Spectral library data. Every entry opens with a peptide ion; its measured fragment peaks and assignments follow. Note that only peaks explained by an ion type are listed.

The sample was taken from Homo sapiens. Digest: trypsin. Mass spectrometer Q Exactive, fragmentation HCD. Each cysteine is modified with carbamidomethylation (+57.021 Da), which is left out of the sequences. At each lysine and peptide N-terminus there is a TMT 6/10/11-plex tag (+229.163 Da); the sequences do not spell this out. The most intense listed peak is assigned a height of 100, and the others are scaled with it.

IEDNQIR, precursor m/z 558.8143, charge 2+
101.07 16 imm. Q
112.09 9 imm. R-NH3
158.09 22 y1-NH3
175.12 74 y1
230.17 100 tag ion
271.18 9 y2-NH3
315.26 12 a1
343.25 19 b1
472.30 17 b2
513.28 10 y4-NH3
530.30 53 y4
587.32 44 b3
645.33 13 y5
701.37 17 b4
774.37 9 y6
801.43 8 a5
829.42 21 b5
Confidence: 99%